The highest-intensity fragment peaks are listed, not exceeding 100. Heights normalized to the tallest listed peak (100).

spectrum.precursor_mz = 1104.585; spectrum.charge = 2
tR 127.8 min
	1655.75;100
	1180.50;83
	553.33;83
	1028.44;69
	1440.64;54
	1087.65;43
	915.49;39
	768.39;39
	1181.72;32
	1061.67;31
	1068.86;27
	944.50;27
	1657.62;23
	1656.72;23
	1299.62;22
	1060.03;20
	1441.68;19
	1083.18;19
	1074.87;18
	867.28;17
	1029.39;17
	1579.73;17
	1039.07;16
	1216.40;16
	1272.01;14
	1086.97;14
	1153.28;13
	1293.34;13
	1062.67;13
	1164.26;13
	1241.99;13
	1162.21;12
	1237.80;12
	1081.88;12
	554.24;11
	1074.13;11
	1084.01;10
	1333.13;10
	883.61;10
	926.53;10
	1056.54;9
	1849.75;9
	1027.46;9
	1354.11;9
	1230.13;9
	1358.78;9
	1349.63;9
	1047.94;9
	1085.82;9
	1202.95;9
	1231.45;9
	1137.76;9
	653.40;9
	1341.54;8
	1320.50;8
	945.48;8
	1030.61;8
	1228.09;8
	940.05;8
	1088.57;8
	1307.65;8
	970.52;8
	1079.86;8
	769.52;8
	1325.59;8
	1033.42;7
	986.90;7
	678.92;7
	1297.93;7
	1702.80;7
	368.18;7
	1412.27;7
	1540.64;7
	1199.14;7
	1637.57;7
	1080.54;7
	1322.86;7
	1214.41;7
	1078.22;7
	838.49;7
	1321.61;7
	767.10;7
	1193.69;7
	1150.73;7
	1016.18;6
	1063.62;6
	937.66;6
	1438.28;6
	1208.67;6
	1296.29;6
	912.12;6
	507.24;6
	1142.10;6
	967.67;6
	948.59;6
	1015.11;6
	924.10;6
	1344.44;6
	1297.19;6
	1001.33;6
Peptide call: [TMT6plex]-EFFN[Deamidated]FLPLSSQDPAPIR [high, 98%]
Mods: a TMT 6/10/11-plex tag on the N-terminus and deamidation on N4
Explained intensity: 42%
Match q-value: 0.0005
Source protein: Propionyl-CoA carboxylase beta chain, mitochondrial (Pccb, Q99MN9)
Protein positions: 275-291
Peak assignments: 1655.75 [b12], 1180.50 [y11], 553.33 [y5], 1028.44 [b6], 1440.64 [y13], 915.49 [b5], 768.39 [b4], 1656.72 [b12 isotope], 1441.68 [y13 isotope], 1029.39 [b6 isotope], 554.24 [y5 isotope], 883.61 [y8], 1849.75 [y16], 653.40 [b3], 1307.65 [b9-H2O], 970.52 [y9], 769.52 [b4 isotope], 1325.59 [b9], 1702.80 [y15], 368.18 [y3-NH3], 1540.64 [b11]

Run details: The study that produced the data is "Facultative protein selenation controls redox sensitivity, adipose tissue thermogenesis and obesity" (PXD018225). The biological source of the sample is Mus musculus. The peptides result from digestion with trypsin. Instrument used: LTQ Orbitrap Velos. Fragmentation used: CID. Low-resolution MS/MS; allow 0.5 m/z on fragment masses.